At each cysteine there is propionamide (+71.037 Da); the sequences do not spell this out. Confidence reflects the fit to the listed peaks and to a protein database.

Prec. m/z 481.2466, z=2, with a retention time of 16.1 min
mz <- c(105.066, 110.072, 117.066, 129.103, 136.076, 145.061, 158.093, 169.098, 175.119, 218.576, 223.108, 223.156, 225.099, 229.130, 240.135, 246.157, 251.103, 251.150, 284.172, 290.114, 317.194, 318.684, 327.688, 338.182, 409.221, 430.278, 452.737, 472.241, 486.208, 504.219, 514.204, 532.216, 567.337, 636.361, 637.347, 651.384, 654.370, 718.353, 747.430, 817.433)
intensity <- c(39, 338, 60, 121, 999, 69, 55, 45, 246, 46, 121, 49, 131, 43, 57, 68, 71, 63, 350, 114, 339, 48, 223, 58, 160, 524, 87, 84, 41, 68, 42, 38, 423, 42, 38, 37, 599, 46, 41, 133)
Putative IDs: {"GSYSHLAAR": 0.99}
Mods: none | Chemical formula: C41H64N14O13 | Precursor error: +1.0 ppm | Share of listed intensity explained: 92% | Order taken from the database: none
Peak labels: 110.072 = imm. H | 117.066 = a2 | 136.076 = imm. Y | 145.061 = b2 | 158.093 = y1-17 | 175.119 = y1 | 223.108 = internal SY-28 | 223.156 = internal HL-28 | 225.099 = internal SH | 229.130 = y2-17 | 246.157 = y2 | 251.103 = internal SY | 251.150 = internal HL | 284.172 = y5^2+ | 290.114 = b3-18 | 317.194 = y3 | 318.684 = y6-18^2+ | 327.688 = y6^2+ | 338.182 = internal SHL | 409.221 = y7^2+ | 430.278 = y4 | 452.737 = y8^2+ | 472.241 = prec-18^2+ | 504.219 = a5 | 514.204 = b5-18 | 532.216 = b5 | 567.337 = y5 | 636.361 = y6-18 | 637.347 = y6-17 | 654.370 = y6 | 817.433 = y7

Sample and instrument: Proteins were cut into peptides with trypsin. The mass spectrometer used for acquisition was Q Exactive.